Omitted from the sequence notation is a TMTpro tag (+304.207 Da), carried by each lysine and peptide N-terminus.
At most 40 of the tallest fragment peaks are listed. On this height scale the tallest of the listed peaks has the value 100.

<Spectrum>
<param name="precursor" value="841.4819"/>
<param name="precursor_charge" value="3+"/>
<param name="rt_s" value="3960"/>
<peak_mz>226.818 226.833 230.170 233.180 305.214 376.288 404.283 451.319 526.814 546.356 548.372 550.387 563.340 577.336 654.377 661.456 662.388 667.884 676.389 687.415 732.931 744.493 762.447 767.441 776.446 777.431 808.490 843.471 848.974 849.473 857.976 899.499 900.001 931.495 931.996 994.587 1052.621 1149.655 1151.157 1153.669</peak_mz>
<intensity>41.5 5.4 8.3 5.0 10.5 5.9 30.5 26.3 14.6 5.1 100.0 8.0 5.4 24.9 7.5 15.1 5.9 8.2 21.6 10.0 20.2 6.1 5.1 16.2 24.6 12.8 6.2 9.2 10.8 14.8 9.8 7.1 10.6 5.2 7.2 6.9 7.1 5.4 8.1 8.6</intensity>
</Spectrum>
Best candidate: KGEETPTLSYM[+15.9949]LPK
Probability correct: 0.99
Competing matches: none in contention
Mods: oxidation on M11 | Theoretical neutral mass: 2521.4283 Da | Cleavages seen: 9 of 13 | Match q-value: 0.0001 | Neutral mass: 2521.424 Da
Assignments: 451.319 is y1 | 548.372 is y2 | 661.456 is y3 | 808.490 is y4 | 1052.621 is b4 | 526.814 is b4^2 | 1153.669 is b5 | 577.336 is b5^2 | 676.389 is b7^2 | 732.931 is b8^2 | 776.446 is b9^2 | 857.976 is b10^2 | 931.495 is b11^2 | 744.493 is y4-CH4SO | 994.587 is y6-CH4SO | 767.441 is b9-H2O^2 | 848.974 is b10-H2O^2 | 305.214 is cleaved tag | 849.473 is b10-H2O^2 13C | 931.996 is b11^2 13C

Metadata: Protease used: trypsin. The measurements were made on Orbitrap Fusion Lumos.